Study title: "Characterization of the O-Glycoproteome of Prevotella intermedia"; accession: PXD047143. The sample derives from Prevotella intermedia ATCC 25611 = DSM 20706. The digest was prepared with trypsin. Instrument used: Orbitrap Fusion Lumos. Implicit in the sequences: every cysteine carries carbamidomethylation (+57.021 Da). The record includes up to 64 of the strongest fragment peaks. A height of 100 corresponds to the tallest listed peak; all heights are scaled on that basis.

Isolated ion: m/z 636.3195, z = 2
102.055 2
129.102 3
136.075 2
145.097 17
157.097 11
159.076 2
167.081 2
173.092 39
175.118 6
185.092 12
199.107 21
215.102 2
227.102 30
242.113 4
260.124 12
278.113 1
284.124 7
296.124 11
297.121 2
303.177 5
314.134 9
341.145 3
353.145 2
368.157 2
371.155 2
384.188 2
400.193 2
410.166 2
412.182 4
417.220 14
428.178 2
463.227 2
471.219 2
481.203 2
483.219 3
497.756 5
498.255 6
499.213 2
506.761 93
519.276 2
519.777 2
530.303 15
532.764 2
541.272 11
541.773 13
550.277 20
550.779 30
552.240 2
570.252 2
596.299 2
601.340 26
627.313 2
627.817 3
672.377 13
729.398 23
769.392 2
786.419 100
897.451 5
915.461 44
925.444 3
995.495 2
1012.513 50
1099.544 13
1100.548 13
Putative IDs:
* TASPEGGAALNQR [0.99]
Mods: none
Chemical formula: C51H86N18O20
Intensity explained: 90%
Bond coverage: 11 of 12
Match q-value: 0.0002
Explained peaks: 175.12 = y1 | 303.18 = y2 | 417.22 = y3 | 530.30 = y4 | 601.34 = y5 | 672.38 = y6 | 729.40 = y7 | 786.42 = y8 | 915.46 = y9 | 1012.51 = y10 | 506.76 = y10++ | 1099.54 = y11 | 550.28 = y11++ | 173.09 = b2 | 260.12 = b3 | 400.19 = y3-NH3 | 769.39 = y8-NH3 | 897.45 = y9-H2O | 995.50 = y10-NH3 | 497.76 = y10-H2O++ | 541.27 = y11-H2O++ | 242.11 = b3-H2O | 145.10 = a2 | 627.31 = p-H2O++ | 157.10 = int SP-CO | 159.08 = int AS | 167.08 = int SP-H2O | 185.09 = int SP | 199.11 = int PE-CO | 227.10 = int PE | 284.12 = int PEG | 296.12 = int SPE-H2O | 314.13 = int SPE | 341.15 = int PEGG | 371.16 = int SPEG | 412.18 = int PEGGA | 483.22 = int PEGGAA | 102.06 = Imm-E | 541.77 = y11-H2O++ isotope | 627.82 = p-H2O++ isotope | 1100.55 = y11 isotope